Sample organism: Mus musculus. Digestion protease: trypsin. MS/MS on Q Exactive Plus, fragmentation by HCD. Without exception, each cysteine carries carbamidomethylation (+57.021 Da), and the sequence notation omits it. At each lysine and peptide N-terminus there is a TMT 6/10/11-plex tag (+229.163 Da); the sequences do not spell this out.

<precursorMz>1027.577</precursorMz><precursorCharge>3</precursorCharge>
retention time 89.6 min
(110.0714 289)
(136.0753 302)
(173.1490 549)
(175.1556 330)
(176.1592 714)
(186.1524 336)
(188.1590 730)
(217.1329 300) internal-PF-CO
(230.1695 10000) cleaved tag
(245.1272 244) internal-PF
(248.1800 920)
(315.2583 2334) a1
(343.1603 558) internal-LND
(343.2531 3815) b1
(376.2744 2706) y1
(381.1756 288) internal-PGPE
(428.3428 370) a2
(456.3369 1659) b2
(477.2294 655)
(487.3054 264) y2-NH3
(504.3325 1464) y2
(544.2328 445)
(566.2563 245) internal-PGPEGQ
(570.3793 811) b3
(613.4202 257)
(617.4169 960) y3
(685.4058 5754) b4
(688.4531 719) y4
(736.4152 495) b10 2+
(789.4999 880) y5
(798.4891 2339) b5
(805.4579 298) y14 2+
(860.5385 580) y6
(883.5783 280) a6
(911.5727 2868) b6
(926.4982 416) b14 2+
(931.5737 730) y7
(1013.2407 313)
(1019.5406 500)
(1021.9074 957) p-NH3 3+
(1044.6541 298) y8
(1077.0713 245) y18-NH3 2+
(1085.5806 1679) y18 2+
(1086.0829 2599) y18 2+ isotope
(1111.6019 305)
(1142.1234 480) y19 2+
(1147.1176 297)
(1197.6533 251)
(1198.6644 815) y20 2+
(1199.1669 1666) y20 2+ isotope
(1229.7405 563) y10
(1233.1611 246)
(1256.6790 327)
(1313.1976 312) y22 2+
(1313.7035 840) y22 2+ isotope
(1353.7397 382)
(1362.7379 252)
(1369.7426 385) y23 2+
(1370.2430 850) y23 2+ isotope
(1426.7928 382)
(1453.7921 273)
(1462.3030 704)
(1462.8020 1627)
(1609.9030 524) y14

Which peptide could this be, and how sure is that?
LLNDLLPFCRPGPEGQLAATALQK
P(correct): 0.99
Lower-ranked matches: n/a

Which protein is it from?
Rho guanine nucleotide exchange factor 1 (Arhgef1, Q61210), residues 806 to 829.

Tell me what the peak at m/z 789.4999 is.
The peak at m/z 789.4999 is the ion y5, which here means the last 5 residues (TALQK), charge 1+.